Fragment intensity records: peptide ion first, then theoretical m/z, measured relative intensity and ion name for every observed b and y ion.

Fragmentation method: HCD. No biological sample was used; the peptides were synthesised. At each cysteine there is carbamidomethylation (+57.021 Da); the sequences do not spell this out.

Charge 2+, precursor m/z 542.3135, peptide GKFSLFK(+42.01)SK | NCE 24
147.113:30 (y1)
186.124:539 (b2)
234.145:60 (y2)
333.192:180 (b3)
404.250:70 (y3)
420.224:50 (b4)
449.755:30 (y7²⁺)
513.803:50 (y8²⁺)
533.308:280 (b5)
551.319:230 (y4)
664.403:130 (y5)
680.377:30 (b6)
751.435:509 (y6)
850.482:50 (b7)
898.503:999 (y7)
937.514:40 (b8)

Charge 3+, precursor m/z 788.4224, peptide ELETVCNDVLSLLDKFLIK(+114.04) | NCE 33
243.134:260 (b2)
261.156:999 (y1)
372.177:80 (b3)
374.240:519 (y2)
473.224:50 (b4)
487.324:110 (y3)
552.345:10 (y8²⁺)
572.293:30 (b5)
634.392:70 (y4)
762.487:80 (y5)
877.514:180 (y6)
896.487:50 (y14²⁺)
961.393:70 (b8)
990.598:200 (y7)
996.545:30 (y16²⁺)
1060.462:20 (b9)
1103.682:110 (y8)
1190.714:250 (y9)
1303.798:170 (y10)
1402.867:40 (y11)

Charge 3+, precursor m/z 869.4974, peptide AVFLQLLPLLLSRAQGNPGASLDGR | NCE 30
171.113:70 (b2)
232.140:180 (y2)
318.181:190 (b3)
431.265:60 (b4)
460.251:20 (y4)
559.324:40 (b5)
672.408:70 (b6)
693.348:20 (y14²⁺)
749.890:40 (y15²⁺)
772.395:40 (y8)
785.492:20 (b7)
806.432:30 (y16²⁺)
862.974:20 (y17²⁺)
911.500:999 (y18²⁺)
968.042:400 (y19²⁺)
1024.584:340 (y20²⁺)
1088.614:290 (y21²⁺)
1142.555:20 (y12)
1145.156:120 (y22²⁺)
1218.690:50 (y23²⁺)

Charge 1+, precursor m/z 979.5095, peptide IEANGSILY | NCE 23
243.134:30 (b2)
295.165:20 (y2)
314.171:30 (b3)
408.249:20 (y3)
428.214:100 (b4)
552.303:30 (y5)
572.267:360 (b6)
666.346:130 (y6)
685.352:999 (b7)
737.383:220 (y7)
798.436:699 (b8)
866.425:10 (y8)

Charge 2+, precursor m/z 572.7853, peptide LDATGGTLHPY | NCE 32
229.118:999 (b2)
279.134:410 (y2)
300.155:290 (b3)
401.203:60 (b4)
416.193:220 (y3)
423.211:50 (y8²⁺)
458.225:10 (b5)
529.277:40 (y4)
616.294:20 (b7)
630.325:40 (y5)
687.346:150 (y6)
744.367:609 (y7)
845.415:380 (y8)
866.437:30 (b9)
916.452:380 (y9)
1031.479:260 (y10)

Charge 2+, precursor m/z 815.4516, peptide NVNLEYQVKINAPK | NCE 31
147.113:130 (y1)
214.119:979 (b2)
244.166:999 (y2)
315.203:220 (y3)
328.162:769 (b3)
429.246:270 (y4)
441.246:310 (b4)
530.811:110 (y9²⁺)
542.330:280 (y5)
570.288:190 (b5)
595.332:100 (y10²⁺)
651.874:100 (y11²⁺)
670.425:400 (y6)
708.896:629 (y12²⁺)
733.352:90 (b6)
758.430:150 (y13²⁺)
769.493:310 (y7)
861.410:60 (b7)
897.552:330 (y8)
960.479:110 (b8)
1060.615:839 (y9)
1189.658:719 (y10)
1201.658:80 (b10)
1302.742:280 (y11)
1315.700:70 (b11)
1386.738:130 (b12)
1416.785:400 (y12)

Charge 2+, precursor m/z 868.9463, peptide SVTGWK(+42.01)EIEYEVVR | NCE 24
175.119:110 (y1)
187.108:160 (b2)
274.187:130 (y2)
288.155:100 (b3)
345.177:60 (b4)
373.256:120 (y3)
502.298:160 (y4)
531.256:120 (b5)
603.822:120 (y9²⁺)
665.362:280 (y5)
696.862:280 (y10²⁺)
701.362:130 (b6)
725.372:120 (y11²⁺)
775.896:999 (y12²⁺)
794.404:460 (y6)
825.430:20 (y13²⁺)
830.404:100 (b7)
907.488:400 (y7)
943.488:50 (b8)
1036.531:859 (y8)
1072.531:40 (b9)
1206.636:769 (y9)
1235.594:20 (b10)
1364.637:30 (b11)
1392.716:130 (y10)
1449.737:240 (y11)
1463.705:10 (b12)
1550.785:120 (y12)
1562.774:10 (b13)

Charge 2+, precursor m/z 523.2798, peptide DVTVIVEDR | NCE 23
175.119:20 (y1)
215.103:350 (b2)
290.146:50 (y2)
316.150:290 (b3)
365.708:20 (y6²⁺)
415.219:230 (b4)
416.232:280 (y7²⁺)
419.188:150 (y3)
518.257:519 (y4)
528.303:130 (b5)
627.371:30 (b6)
631.341:999 (y5)
730.409:300 (y6)
831.457:529 (y7)

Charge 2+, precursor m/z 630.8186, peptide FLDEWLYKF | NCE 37
166.086:175 (y1)
261.160:350 (b2)
294.181:999 (y2)
376.187:280 (b3)
457.245:526 (y3)
505.229:105 (b4)
570.329:193 (y4)
691.309:105 (b5)
756.408:210 (y5)
804.393:35 (b6)
885.451:88 (y6)
1000.477:333 (y7)
1113.562:88 (y8)

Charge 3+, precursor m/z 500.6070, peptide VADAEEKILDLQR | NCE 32
171.113:340 (b2)
175.119:150 (y1)
286.140:90 (b3)
303.178:70 (y2)
357.177:10 (b4)
416.262:460 (y3)
443.279:120 (y7²⁺)
486.219:10 (b5)
507.801:130 (y8²⁺)
531.289:400 (y4)
572.322:100 (y9²⁺)
599.322:30 (b11²⁺)
607.841:420 (y10²⁺)
615.262:20 (b6)
644.373:749 (y5)
665.354:879 (y11²⁺)
700.873:999 (y12²⁺)
743.357:20 (b7)
757.457:629 (y6)
856.441:20 (b8)
885.552:250 (y7)
1014.594:160 (y8)
1143.637:40 (y9)

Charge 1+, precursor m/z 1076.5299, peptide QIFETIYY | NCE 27
242.150:688 (b2)
345.145:279 (y2)
389.218:377 (b3)
518.261:508 (b4)
619.309:999 (b5)
732.393:393 (b6)
895.456:180 (b7)

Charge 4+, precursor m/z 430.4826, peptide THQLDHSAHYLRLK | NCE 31
147.113:484 (y1)
239.114:905 (b2)
260.197:999 (y2)
343.162:140 (b9³⁺)
346.726:390 (y5²⁺)
366.675:62 (b6²⁺)
367.172:343 (b3)
375.549:172 (y9³⁺)
410.191:47 (b7²⁺)
416.298:250 (y3)
445.709:47 (b8²⁺)
450.774:140 (y7²⁺)
480.257:62 (b4)
494.290:375 (y8²⁺)
514.239:62 (b9²⁺)
529.382:921 (y4)
539.958:187 (y13³⁺)
562.820:234 (y9²⁺)
595.283:203 (b5)
620.333:203 (y10²⁺)
676.875:47 (y11²⁺)
692.445:937 (y5)
829.504:187 (y6)
890.411:109 (b8)
900.541:62 (y7)
987.573:62 (y8)

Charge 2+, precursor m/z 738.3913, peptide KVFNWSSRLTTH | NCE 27
156.077:999 (y1)
228.171:110 (b2)
257.124:270 (y2)
358.172:110 (y3)
375.239:110 (b3)
471.256:50 (y4)
489.282:30 (b4)
494.254:40 (y8²⁺)
551.275:40 (y9²⁺)
610.333:80 (b10²⁺)
624.810:799 (y10²⁺)
627.357:30 (y5)
660.857:180 (b11²⁺)
674.344:270 (y11²⁺)
675.361:60 (b5)
714.389:120 (y6)
762.393:20 (b6)
801.421:410 (y7)
987.501:280 (y8)
1005.526:40 (b8)
1101.544:270 (y9)
1118.611:50 (b9)
1219.658:70 (b10)
1248.612:360 (y10)
1320.706:150 (b11)
1347.680:70 (y11)

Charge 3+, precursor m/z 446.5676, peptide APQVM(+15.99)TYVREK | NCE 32
147.113:999 (y1)
169.097:164 (b2)
297.156:36 (b3)
347.698:91 (y5²⁺)
396.224:145 (b4)
398.222:91 (y6²⁺)
432.257:236 (y3)
471.739:127 (y7²⁺)
521.273:145 (y8²⁺)
531.325:636 (y4)
543.260:54 (b5)
585.303:164 (y9²⁺)
633.829:182 (y10²⁺)
644.307:73 (b6)
694.388:327 (y5)
795.436:381 (y6)
942.471:127 (y7)
1041.540:54 (y8)